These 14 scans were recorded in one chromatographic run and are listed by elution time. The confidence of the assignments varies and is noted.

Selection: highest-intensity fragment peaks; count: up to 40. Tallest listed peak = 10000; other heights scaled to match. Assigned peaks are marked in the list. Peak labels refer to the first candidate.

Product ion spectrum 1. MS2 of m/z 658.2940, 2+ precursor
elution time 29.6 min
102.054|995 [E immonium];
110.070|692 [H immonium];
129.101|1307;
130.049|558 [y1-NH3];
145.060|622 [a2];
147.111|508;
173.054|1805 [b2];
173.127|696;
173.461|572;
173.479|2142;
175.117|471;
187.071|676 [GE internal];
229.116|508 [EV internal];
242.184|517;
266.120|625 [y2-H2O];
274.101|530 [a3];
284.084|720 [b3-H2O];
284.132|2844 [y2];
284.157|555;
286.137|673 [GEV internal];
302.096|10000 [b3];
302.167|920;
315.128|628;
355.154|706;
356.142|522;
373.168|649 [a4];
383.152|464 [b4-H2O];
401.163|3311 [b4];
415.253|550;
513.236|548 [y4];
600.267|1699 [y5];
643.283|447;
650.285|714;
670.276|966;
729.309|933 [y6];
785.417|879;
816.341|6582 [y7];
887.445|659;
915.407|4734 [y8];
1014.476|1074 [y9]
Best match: DGEVVSESTQHQ
How sure: 99%
Alternative assignments: nothing close
Modifications: none; Precursor error: +3.5 ppm; Backbone bonds with an ion: 8 of 11; Organism: Labeo rohita; Measured neutral mass: 1314.573 Da; Cleavage: one end was not made by the enzyme; Stretches of unproven order: D1-G2, T9-Q10, H11-Q12

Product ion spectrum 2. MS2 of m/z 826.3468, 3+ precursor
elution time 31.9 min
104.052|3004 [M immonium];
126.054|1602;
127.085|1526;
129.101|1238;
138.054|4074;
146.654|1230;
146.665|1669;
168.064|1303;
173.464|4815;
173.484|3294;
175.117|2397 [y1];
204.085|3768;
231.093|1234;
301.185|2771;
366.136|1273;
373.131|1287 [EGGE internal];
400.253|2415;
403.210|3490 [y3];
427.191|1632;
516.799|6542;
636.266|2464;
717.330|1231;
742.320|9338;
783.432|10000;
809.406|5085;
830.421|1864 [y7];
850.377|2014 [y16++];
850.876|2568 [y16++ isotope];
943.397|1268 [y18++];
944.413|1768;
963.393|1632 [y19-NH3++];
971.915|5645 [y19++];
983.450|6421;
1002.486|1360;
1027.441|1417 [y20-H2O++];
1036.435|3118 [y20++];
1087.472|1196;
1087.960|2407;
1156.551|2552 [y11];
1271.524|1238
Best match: GDMTEGGEGDENQGGPDQGNKPMR isolated at M+1
How sure: 90%
Alternative assignments: nothing close
Modifications: none; Backbone bonds with an ion: 8 of 23; Organism: Labeo rohita; Measured neutral mass: 2476.019 Da (M+1 peak); Stretches of unproven order: G1-T4, G7-E8, G9-Q13, G14-D17, Q18-K21, P22-M23

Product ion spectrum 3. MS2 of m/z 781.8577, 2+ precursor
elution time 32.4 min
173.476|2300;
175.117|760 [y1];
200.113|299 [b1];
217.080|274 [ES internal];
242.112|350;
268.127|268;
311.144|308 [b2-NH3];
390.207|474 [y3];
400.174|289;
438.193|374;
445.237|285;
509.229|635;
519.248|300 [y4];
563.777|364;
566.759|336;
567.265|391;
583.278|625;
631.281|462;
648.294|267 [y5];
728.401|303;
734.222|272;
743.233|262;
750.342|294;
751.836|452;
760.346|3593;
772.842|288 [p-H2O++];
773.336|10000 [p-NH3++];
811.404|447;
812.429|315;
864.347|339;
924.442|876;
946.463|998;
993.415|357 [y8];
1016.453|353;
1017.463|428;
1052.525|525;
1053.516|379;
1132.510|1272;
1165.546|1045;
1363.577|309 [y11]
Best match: [+43.0058]-RQLEESEEESQR
How sure: 75%
Alternative assignments: nothing close
Measured neutral mass: 1561.701 Da

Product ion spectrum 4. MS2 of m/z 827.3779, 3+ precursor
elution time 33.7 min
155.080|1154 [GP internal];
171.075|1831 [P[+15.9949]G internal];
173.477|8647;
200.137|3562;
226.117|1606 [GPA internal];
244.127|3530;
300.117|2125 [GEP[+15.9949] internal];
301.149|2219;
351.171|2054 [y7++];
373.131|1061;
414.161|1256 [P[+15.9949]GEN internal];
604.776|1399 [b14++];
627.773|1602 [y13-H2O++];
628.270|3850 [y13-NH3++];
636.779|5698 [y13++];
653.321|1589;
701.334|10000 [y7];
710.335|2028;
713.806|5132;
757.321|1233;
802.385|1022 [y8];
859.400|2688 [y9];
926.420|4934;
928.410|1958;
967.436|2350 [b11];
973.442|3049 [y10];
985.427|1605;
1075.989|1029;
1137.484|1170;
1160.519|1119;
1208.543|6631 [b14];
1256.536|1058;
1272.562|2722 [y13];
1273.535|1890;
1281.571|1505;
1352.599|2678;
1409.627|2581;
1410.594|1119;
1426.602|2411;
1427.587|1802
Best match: GDTGPAGPKGEP[+15.9949]GAP[+15.9949]GENGTP[+15.9949]GAMGPR
How sure: 30%
Alternative assignments: GDTGPAGPKGEP[+15.9949]GAP[+15.9949]GENGTPGAM[+15.9949]GPR, probability 5%
Measured neutral mass: 2479.112 Da

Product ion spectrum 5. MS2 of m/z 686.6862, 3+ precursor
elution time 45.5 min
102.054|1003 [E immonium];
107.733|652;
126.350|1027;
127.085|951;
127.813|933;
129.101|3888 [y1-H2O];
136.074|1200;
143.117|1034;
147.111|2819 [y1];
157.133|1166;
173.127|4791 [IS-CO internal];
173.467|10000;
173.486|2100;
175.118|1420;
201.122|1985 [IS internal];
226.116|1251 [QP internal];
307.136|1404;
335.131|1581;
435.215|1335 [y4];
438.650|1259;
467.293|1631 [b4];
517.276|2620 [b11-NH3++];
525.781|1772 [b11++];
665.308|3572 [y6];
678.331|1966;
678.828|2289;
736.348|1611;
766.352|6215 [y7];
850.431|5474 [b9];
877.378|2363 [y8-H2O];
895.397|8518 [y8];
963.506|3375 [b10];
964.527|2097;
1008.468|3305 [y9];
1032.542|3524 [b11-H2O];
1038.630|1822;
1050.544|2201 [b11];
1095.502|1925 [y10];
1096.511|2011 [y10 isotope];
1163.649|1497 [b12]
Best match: KPIQPGN[+0.9840]GGISIETTENSSK
How sure: 80%
Alternative assignments: nothing close
Measured neutral mass: 2057.037 Da

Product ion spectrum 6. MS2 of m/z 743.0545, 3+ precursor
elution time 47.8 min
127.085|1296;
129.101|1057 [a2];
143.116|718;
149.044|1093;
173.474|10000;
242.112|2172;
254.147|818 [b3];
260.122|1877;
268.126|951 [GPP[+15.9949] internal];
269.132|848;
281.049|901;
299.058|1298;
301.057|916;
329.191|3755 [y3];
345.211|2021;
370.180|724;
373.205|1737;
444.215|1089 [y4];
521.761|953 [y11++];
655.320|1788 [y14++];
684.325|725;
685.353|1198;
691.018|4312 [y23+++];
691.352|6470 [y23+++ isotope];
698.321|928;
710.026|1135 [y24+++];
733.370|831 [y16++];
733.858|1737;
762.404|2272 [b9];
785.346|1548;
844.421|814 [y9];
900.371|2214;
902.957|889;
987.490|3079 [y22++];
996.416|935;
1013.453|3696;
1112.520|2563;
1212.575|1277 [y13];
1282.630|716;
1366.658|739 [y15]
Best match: VGPP[+15.9949]GPAGIVGPP[+15.9949]GPTGASGKDGPR
How sure: 35%
Alternative assignments: nothing close
Measured neutral mass: 2226.142 Da

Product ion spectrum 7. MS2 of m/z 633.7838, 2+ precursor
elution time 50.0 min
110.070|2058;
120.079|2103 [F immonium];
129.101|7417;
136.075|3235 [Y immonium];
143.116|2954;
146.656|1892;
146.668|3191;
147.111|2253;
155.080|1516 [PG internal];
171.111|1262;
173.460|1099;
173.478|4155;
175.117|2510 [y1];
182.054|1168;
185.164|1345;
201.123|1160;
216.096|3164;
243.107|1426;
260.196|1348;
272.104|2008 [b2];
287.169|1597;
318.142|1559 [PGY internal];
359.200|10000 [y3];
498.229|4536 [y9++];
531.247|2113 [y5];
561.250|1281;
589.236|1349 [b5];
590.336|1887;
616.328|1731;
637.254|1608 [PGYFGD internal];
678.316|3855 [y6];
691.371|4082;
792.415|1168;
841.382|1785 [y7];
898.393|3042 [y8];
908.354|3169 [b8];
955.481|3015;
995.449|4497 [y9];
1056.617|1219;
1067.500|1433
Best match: C[+39.9949]KPGYFGDPSR
How sure: 75%
Alternative assignments: nothing close
Measured neutral mass: 1265.553 Da

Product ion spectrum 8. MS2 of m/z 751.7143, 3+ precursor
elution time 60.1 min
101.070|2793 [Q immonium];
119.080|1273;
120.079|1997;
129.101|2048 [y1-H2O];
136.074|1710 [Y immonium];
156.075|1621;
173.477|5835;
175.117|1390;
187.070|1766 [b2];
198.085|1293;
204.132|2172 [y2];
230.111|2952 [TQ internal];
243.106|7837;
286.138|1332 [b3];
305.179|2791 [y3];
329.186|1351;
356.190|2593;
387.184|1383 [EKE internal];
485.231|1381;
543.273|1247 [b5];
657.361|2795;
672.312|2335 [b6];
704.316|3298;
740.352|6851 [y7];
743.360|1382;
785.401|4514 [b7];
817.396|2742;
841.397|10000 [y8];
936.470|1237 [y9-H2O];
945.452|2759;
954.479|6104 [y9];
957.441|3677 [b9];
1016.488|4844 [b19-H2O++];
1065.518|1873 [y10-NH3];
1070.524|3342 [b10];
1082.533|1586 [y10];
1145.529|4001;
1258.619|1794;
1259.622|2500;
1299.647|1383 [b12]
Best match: GEVEKEIN[+0.9840]GITQLTGNTYTGK
How sure: 95%
Alternative assignments: nothing close
Modifications: deamidation on N8; Precursor error: +1.7 ppm; Backbone bonds with an ion: 13 of 20; Organism: Labeo rohita; Measured neutral mass: 2252.121 Da; Stretches of unproven order: G1-E2, E4-K5, N8-G9, G15-Y18, G20-K21

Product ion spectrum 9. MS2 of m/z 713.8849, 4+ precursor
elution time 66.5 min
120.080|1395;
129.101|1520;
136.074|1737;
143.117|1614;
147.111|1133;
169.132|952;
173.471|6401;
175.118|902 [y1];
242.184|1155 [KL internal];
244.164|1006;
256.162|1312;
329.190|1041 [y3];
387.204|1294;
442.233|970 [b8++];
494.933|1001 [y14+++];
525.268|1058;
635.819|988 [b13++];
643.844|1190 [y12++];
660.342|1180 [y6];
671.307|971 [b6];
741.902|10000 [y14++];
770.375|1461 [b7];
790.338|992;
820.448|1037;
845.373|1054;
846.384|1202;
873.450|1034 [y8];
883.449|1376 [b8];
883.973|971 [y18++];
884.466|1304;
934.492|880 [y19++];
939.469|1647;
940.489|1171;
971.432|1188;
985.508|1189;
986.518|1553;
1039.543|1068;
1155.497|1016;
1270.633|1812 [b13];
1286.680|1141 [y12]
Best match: SSQRPDVLTTGAGVPVGDKLNVMTVGPR isolated at M+1
How sure: 90%
Alternative assignments: nothing close
Modifications: none; Backbone bonds with an ion: 12 of 27; Organism: Labeo rohita; Measured neutral mass: 2851.510 Da (M+1 peak); Stretches of unproven order: S1-D6, G11-G13, P15-V16, G17-L20, N21-V22, M23-V25, G26-P27

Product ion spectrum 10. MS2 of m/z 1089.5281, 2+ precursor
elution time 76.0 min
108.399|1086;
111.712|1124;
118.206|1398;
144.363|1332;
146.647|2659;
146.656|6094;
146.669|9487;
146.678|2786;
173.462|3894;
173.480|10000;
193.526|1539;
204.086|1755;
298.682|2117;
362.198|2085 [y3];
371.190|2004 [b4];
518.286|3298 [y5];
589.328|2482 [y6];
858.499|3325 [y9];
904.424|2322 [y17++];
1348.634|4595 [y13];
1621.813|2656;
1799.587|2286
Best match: AGLEWSSVC[+57.0215]TNN[+0.9840]GLVAGVQSK
How sure: 80%
Alternative assignments: AGLEWSSVC[+57.0215]TN[+0.9840]NGLVAGVQSK, probability 5%
Organism: Labeo rohita; Measured neutral mass: 2177.042 Da

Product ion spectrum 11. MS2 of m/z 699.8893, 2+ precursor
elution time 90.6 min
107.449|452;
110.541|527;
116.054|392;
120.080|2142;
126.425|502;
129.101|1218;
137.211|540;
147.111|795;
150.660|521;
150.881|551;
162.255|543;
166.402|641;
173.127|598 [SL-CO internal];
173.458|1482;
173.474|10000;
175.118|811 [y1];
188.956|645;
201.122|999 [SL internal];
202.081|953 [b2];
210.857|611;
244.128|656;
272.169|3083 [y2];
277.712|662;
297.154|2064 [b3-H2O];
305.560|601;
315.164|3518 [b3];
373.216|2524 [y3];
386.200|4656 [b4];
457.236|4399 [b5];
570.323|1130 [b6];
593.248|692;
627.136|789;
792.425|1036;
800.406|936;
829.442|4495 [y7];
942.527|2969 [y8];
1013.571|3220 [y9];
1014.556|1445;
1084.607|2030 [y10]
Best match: [+43.0058]-ASLAAISQQLTPR
How sure: 90%
Alternative assignments: nothing close
Modifications: carbamylation on the N-terminus; Precursor error: +1.0 ppm; Backbone bonds with an ion: 8 of 12; Measured neutral mass: 1397.764 Da; Stretches of unproven order: A1-S2, S7-L10

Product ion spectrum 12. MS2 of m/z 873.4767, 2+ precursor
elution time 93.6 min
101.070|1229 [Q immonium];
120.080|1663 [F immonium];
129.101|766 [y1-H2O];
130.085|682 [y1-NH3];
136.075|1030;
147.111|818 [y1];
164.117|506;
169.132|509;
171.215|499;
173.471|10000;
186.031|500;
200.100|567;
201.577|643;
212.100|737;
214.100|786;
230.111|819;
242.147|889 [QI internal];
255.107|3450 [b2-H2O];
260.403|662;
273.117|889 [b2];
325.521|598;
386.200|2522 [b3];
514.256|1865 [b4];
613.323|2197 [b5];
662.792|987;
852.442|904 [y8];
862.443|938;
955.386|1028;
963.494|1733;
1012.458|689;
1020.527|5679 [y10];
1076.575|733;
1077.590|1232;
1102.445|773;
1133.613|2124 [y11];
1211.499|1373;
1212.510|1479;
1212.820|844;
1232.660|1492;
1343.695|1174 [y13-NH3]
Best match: [+43.0058]-TQIQVLPAGGETTLFK
How sure: 40%
Alternative assignments: nothing close
Measured neutral mass: 1744.939 Da

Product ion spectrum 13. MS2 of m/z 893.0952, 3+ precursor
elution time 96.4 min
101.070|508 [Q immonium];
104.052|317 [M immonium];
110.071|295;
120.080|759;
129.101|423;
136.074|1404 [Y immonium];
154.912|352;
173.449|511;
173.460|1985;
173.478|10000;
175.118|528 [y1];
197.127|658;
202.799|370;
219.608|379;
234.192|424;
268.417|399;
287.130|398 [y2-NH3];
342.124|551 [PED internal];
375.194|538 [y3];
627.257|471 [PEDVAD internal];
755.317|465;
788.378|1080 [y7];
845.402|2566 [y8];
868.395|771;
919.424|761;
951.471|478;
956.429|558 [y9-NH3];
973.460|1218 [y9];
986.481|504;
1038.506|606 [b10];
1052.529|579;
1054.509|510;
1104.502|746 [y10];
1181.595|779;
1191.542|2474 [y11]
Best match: GLPEDVADQIGQYVSMQGGQDLAER isolated at M+1
How sure: 90%
Alternative assignments: nothing close
Modifications: none; Backbone bonds with an ion: 8 of 24; Organism: Labeo rohita; Measured neutral mass: 2676.264 Da (M+1 peak); Stretches of unproven order: G1-I10, G11-V14, G19-L22, A23-E24

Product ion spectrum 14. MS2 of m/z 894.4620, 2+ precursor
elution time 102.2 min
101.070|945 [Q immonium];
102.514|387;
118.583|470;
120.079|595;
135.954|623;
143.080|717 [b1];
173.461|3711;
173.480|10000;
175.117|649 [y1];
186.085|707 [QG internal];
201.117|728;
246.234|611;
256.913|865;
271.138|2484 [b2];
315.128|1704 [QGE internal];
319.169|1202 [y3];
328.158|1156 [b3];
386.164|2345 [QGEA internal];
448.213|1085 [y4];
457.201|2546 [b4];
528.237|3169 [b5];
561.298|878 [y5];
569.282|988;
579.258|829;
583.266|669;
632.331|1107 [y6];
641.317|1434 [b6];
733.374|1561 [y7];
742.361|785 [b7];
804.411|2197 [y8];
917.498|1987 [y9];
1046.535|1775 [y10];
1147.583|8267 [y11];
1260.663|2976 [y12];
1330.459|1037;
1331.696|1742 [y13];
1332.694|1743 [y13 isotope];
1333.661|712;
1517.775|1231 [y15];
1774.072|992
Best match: [+43.0058]-VQGEAITELATALESGR
How sure: 90%
Alternative assignments: nothing close
Modifications: carbamylation on the N-terminus; Precursor error: +1.9 ppm; Backbone bonds with an ion: 15 of 16; Measured neutral mass: 1786.909 Da; Stretches of unproven order: S15-G16

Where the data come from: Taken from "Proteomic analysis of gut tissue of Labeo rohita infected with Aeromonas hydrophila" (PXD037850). The origin of the sample is Labeo rohita. Sample details: material: intestine tissue; treatment: vehicle (PBS injection); time: 48 hours post infection. Digestion enzyme: trypsin. MS instrument: Orbitrap Fusion | fragmentation: HCD.